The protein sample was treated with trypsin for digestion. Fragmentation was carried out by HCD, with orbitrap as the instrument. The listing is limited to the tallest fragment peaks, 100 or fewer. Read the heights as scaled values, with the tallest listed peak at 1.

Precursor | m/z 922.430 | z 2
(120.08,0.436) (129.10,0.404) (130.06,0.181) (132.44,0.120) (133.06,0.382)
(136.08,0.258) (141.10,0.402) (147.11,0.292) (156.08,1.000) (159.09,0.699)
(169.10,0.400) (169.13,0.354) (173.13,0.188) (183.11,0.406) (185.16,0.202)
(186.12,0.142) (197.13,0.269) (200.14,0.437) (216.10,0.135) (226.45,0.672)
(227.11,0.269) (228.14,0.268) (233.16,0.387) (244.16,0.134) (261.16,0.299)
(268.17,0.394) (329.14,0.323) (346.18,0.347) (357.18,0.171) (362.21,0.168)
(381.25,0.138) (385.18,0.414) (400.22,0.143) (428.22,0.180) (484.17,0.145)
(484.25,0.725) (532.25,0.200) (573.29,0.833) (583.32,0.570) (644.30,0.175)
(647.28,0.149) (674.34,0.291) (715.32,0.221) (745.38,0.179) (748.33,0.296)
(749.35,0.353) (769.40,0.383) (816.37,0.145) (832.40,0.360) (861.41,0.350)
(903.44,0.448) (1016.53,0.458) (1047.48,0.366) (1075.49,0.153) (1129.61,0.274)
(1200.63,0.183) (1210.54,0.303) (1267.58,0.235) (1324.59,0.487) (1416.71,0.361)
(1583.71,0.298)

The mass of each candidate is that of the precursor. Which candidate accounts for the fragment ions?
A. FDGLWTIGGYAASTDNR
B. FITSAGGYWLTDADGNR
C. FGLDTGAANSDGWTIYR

Answer: B (FITSAGGYWLTDADGNR). b and y ions with a match: 0 for A, 12 for B and 0 for C.

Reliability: firm, 99%
Marked peaks:
ion	m/z
Imm-F	120.08
Imm-Y	136.08
Imm-W	159.09
int. SAG	216.10
a2	233.16
b2	261.16
y3	346.18
b3	362.21
y5	532.25
y6	647.28
y7	748.33
y8	861.41
y9	1047.48
y10	1210.54
y11	1267.58
y12	1324.59
y15	1583.71
Looks chimeric with: AADAVSEALLASATPVDDK (2+), giving y1 147.11, b5 428.22, y5 573.29, b8 715.32, y8 832.40, y9 903.44, y10 1016.53, y11 1129.61